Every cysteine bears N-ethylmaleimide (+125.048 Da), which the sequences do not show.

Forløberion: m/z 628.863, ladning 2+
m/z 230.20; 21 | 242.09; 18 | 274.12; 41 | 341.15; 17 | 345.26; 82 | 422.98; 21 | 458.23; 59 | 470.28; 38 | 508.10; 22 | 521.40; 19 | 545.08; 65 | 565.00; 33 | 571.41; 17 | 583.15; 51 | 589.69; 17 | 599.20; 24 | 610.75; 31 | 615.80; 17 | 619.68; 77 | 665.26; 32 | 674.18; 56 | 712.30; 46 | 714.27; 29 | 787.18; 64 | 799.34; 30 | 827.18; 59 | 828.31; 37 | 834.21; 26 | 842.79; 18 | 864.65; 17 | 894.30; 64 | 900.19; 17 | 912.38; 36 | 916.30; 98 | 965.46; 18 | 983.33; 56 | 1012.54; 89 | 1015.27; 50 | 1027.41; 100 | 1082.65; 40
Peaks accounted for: 274.12 y2, 345.26 y3, 458.23 y4, 545.08 y5, 674.18 y6, 787.18 y7, 916.30 y8, 1015.27 y9, 508.10 y9++, 565.00 y10++, 242.09 b3, 341.15 b4, 470.28 b5, 583.15 b6, 712.30 b7, 799.34 b8, 912.38 b9, 983.33 b10, 1082.65 b11, 965.46 b10-H2O, 619.68 p-H2O++
Peptide call: GALVEIESIAVR [99%]
Modified residues: none
Residues whose order the peaks leave open: G1-A2

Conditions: The enzyme used for digestion was trypsin. Instrument: Orbitrap Fusion Lumos; fragmentation: CID. MS2 resolution: low (0.5 m/z tolerance).